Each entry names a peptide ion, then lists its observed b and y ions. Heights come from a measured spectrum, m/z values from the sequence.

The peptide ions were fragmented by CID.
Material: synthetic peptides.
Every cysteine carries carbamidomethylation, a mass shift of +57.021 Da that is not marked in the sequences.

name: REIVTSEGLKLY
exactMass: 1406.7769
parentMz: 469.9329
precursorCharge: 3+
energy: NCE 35
# peak_mz, Rel. Int., assignment
182.08, 783, y1+
249.66, 43, b4++
295.17, 217, y2+
300.18, 174, b5++
361.71, 87, y6++
399.24, 783, b3+
405.22, 391, y7++
408.22, 348, b7++
423.26, 217, y3+
436.73, 261, b8++
455.75, 261, y8++
493.27, 174, b9++
498.30, 217, b4+
536.34, 217, y4+
557.32, 304, b10++
593.37, 913, y5+
599.35, 348, b5+
613.86, 1000, b11++
686.38, 87, b6+
722.41, 130, y6+
809.44, 43, y7+
985.53, 43, b9+
END

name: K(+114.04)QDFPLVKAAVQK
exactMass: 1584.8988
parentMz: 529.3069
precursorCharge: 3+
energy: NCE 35
# peak_mz, Rel. Int., assignment
258.66, 10, y5++
275.17, 30, y2+
322.71, 110, y6++
365.68, 120, b5++
371.20, 140, b2+
372.24, 130, y7++
374.24, 40, y3+
422.22, 80, b6++
428.78, 50, y8++
445.28, 130, y4+
471.76, 80, b7++
477.31, 360, y9++
486.23, 640, b3+
516.31, 470, y5+
550.84, 820, y10++
571.32, 100, b9++
606.84, 130, b10++
608.36, 1000, y11++
633.30, 180, b4+
644.41, 360, y6+
656.37, 190, b11++
672.39, 840, y12++
720.40, 190, b12++
730.35, 40, b5+
743.48, 170, y7+
843.44, 240, b6+
856.56, 40, y8+
942.50, 220, b7+
953.61, 30, y9+
1070.60, 20, b8+
END

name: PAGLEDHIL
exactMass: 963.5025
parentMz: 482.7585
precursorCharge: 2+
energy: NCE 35
# peak_mz, Rel. Int., assignment
169.10, 80, b2+
226.12, 40, b3+
245.19, 60, y2+
339.20, 60, b4+
360.67, 340, b7++
382.24, 70, y3+
417.21, 1000, b8++
468.25, 60, b5+
497.27, 60, y4+
583.27, 40, b6+
626.31, 90, y5+
720.33, 410, b7+
739.40, 20, y6+
796.42, 270, y7+
833.42, 90, b8+
867.46, 90, y8+
END

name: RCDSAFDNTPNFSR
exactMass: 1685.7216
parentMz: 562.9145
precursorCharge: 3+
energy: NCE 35
# peak_mz, Rel. Int., assignment
262.15, 52, y2+
295.62, 26, b5++
310.66, 260, y5++
361.19, 39, y6++
369.16, 39, b6++
409.22, 325, y3+
418.21, 39, y7++
426.67, 65, b7++
432.17, 26, b3+
475.72, 39, y8++
483.69, 65, b8++
519.20, 39, b4+
523.26, 78, y4+
534.21, 1000, b9++
549.25, 26, y9++
590.24, 273, b5+
620.32, 831, y5+
639.76, 13, b11++
713.30, 39, b12++
721.36, 52, y6+
737.30, 169, b6+
756.81, 39, b13++
835.41, 39, y7+
852.33, 156, b7+
950.43, 13, y8+
966.37, 156, b8+
1067.42, 78, b9+
END

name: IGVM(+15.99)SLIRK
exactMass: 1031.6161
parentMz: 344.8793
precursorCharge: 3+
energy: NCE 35
# peak_mz, Rel. Int., assignment
171.11, 20, b2+
382.23, 30, y6++
416.30, 40, y3+
431.76, 220, y7++
443.76, 10, b8++
460.27, 1000, y8++
END